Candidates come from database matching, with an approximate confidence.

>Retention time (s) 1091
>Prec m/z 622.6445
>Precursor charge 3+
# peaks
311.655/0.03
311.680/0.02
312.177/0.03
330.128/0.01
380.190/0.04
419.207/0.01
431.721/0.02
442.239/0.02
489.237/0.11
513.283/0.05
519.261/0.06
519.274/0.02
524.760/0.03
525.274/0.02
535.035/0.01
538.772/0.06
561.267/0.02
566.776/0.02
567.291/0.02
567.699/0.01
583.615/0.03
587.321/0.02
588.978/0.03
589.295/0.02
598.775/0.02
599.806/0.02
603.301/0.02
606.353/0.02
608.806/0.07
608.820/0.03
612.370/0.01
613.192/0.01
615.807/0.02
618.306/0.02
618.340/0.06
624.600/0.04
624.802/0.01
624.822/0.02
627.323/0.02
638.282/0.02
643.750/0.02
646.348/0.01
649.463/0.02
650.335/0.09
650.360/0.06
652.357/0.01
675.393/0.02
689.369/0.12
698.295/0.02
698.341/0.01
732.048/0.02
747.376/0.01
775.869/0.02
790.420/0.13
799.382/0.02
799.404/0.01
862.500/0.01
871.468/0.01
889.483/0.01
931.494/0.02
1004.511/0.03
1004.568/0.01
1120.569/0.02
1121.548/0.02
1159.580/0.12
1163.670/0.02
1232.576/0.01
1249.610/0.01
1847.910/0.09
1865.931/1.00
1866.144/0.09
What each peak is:
519.261 → y4
689.369 → y6 +AV
790.420 → y7 +T
889.483 → y8 +V
1004.511 → y9 +D
608.806 → y11(2+) +PD
513.283 → b4
650.335 → b5 +H
747.376 → b6 +P
431.721 → b7(2+) +D
489.237 → b8(2+) +D
538.772 → b9(2+) +V
589.295 → b10(2+) +T
624.802 → b11(2+) +A
871.468 → y8-H2O
599.806 → y11-H2O(2+)
1159.580 → b10-H2O
615.807 → b11-H2O(2+)
1865.931 → precursor
Rank 1: IRNEHPDDVTAVTNER
Confidence in the match: 0.99
Formula: C76H124N26O29
Monoisotopic mass: 1864.9028 Da
Mass error: +4.8 ppm
Bond coverage: 9 of 15
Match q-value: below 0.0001

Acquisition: The sample was sourced from Arabidopsis thaliana. Sample conditions: material: seedlings; time: 10 days; extract: anti-GFP immunoprecipitation. Cleaved with trypsin. Instrument: timsTOF Pro, CID.